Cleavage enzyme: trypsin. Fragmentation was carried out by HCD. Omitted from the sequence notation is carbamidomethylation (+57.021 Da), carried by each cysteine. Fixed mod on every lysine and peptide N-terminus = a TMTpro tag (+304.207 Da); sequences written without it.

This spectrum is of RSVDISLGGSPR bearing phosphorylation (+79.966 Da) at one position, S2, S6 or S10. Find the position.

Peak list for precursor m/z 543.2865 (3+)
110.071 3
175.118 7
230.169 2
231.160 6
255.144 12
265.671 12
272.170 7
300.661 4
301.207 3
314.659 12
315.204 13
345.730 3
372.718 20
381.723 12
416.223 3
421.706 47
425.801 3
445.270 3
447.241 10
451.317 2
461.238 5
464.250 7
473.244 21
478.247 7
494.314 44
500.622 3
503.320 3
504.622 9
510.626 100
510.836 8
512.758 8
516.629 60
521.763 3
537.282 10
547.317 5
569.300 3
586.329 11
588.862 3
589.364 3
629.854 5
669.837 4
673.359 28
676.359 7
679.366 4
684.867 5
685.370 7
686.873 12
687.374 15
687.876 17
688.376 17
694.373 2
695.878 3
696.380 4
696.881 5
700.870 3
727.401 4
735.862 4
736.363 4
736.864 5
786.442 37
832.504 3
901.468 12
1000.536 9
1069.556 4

The modification is located at S2, i.e. RS[Phospho]VDISLGGSPR. Evidence: b4^2 at 421.706, y7 at 673.359 and y8 at 786.442. Fits S2. Does not fit S6. Putting the modification on S2 matches b4^2 at 421.706, y7 at 673.359 and y8 at 786.442; putting it on S10 does not.

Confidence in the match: 99%
Ion assignments:
175.12,y1 +R
272.17,y2 +P
416.22,y4 +GS
473.24,y5 +G
586.33,y6 +L
673.36,y7 +S
786.44,y8 +I
901.47,y9 +D
1000.54,y10 +V
231.16,b1^2 +R
314.66,b2^2 +S[Phospho]
421.71,b4^2 +VD
478.25,b5^2 +I
521.76,b6^2 +S
255.14,y2-17
569.30,y6-17
1069.56,y11-98
265.67,b2-98^2
315.20,b3-98^2
372.72,b4-98^2
512.76,b6-18^2
629.85,b10-98^2
669.84,b10-18^2
510.63,p-98^3
537.28,p-18^3